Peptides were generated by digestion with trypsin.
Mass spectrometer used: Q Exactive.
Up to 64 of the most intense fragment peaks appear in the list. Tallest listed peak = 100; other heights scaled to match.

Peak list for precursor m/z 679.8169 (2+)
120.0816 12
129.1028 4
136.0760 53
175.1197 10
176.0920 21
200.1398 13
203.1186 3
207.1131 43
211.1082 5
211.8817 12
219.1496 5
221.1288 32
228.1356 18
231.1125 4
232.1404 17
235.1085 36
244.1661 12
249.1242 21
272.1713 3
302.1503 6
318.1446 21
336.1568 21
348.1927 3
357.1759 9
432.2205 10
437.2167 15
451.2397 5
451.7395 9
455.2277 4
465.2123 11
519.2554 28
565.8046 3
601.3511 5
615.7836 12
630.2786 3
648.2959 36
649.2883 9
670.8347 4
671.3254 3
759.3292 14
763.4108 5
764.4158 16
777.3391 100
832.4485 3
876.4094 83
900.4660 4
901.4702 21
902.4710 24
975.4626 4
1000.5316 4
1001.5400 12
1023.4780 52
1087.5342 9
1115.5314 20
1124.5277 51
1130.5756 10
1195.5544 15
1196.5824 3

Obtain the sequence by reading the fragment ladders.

The precursor ion at m/z 679.8169 carries charge 2+, so its neutral mass is 1357.619 Da.

Series: y; read from: C-terminus; start: water plus a proton (19.018):
y1 175.1197: +156.1019 = R
y2 232.1404: +57.0207 = G
y4 432.2205: +200.0801 = maybe A + E; order not shown
y5 519.2554: +87.0349 = S
y6 648.2959: +129.0405 = E
y7 777.3391: +129.0432 = E
y8 876.4094: +99.0703 = V
y9 1023.4780: +147.0686 = F
y10 1124.5277: +101.0497 = T
y11 1195.5544: +71.0267 = A
Subtract the last y ion from the whole peptide (MH+): 163.07 = Y

From the N-terminus, the b series, with one proton (1.007) as its origin:
b2 235.1085: +234.1012 = maybe A + Y, or F + S, or H + P; order not shown
b3 336.1568: +101.0483 = T

Sequence with mass gaps: YATFVEES[gap 200.0801]GR.

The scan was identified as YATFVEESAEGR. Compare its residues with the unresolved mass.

- AE: calculated 200.080, observed 200.0801
The peptide's calculated mass is 1357.615 Da.

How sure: 99%
Annotation:
  120.0816 Imm-F
  136.0760 Imm-Y
  175.1197 y(1)+
  207.1131 a(2)+
  221.1288 internal TF-CO
  231.1125 internal TF-H2O
  232.1404 y(2)+
  235.1085 b(2)+
  249.1242 internal TF
  318.1446 b(3)-H2O+
  336.1568 b(3)+
  348.1927 internal TFV
  432.2205 y(4)+
  465.2123 b(4)-H2O+
  519.2554 y(5)+
  648.2959 y(6)+
  759.3292 y(7)-H2O+
  777.3391 y(7)+
  876.4094 y(8)+
  1023.4780 y(9)+
  1124.5277 y(10)+
  1195.5544 y(11)+